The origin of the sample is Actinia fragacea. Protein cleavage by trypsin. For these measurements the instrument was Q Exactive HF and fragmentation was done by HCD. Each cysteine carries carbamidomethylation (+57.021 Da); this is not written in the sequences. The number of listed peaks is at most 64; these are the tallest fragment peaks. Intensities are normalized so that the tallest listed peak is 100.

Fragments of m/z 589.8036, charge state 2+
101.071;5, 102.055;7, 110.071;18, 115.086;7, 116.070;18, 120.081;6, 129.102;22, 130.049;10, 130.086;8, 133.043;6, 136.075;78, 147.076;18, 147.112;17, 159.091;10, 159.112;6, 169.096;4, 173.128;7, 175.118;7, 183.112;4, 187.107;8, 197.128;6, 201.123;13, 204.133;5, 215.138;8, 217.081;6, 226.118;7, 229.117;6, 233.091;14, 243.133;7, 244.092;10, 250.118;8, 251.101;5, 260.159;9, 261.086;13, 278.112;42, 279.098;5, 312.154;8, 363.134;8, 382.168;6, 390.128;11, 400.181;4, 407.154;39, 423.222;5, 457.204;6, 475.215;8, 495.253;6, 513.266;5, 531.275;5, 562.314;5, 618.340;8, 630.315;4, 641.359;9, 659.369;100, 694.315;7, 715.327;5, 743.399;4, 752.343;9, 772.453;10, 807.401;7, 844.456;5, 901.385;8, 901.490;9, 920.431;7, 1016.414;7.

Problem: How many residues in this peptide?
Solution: It has 11 residues.

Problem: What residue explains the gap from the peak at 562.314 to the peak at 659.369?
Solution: The spacing of 97.055 matches proline (P), whose residue mass is 97.053.

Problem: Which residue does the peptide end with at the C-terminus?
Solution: Lysine, K.

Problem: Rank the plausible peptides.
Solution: YNEIPGSGTLK 99%

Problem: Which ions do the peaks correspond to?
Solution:
ion	m/z
y7	659.369
Y immonium	136.075
b2	278.112
b3	407.154
y1-18	129.102
y1	147.112
b2-17	261.086
b3-17	390.128
y8	772.453
NE internal	244.092
y7-18	641.359
y9	901.490
y1-17	130.086
TL internal	215.138
a2	250.118
EI internal	243.133
E immonium	102.055
TL-18 internal	197.128
PGSGTL internal	513.266
y6	562.314
PGSGT internal	400.181

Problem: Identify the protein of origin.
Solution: Cholesterol side-chain cleavage enzyme, mitochondrial (LOC116299173, A0A6P8I8V3, Actinia tenebrosa), residues 49 to 59 (other genes whose proteins hold it: 1).

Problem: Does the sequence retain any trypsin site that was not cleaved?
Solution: No.